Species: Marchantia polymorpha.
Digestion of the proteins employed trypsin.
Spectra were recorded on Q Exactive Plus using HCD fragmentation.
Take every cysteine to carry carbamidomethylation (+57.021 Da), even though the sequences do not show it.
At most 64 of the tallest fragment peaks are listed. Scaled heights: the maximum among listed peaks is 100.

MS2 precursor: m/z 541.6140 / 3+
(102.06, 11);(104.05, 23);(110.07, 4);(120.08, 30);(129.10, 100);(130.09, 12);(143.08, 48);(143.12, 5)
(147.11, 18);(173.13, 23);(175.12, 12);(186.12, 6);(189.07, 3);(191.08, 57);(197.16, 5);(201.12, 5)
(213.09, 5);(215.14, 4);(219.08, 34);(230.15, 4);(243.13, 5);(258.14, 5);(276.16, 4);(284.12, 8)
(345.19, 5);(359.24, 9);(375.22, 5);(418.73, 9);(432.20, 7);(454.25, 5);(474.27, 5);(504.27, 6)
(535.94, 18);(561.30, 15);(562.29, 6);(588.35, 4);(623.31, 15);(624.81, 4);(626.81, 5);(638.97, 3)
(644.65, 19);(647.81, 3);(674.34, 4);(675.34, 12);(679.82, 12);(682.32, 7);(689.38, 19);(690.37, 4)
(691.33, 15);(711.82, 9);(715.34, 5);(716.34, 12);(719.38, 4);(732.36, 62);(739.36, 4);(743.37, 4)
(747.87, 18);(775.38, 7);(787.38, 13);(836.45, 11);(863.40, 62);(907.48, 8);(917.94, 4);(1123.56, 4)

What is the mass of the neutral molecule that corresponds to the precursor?
1621.820 Da, the result of (m/z minus 1.00728) times 3.

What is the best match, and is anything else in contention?
#1 KLEESEAFGKEVEK (99%)

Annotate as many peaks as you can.
102.06 → imm(E)
120.08 → imm(F)
129.10 → y1-H2O
130.09 → y1-NH3
147.11 → y1
258.14 → y2-H2O
276.16 → y2
345.19 → y6++
375.22 → y3
418.73 → y7++
454.25 → y8++
504.27 → y4
535.94 → precursor-NH3+++
562.29 → y10++
624.81 → b11++
626.81 → y11++
674.34 → b12++
682.32 → y12-H2O++
689.38 → y6
691.33 → y12++
716.34 → b6
739.36 → y13-NH3++
747.87 → y13++
787.38 → b7
836.45 → y7
907.48 → y8
1123.56 → y10

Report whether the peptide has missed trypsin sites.
Missed sites: 2, after K1 and K10.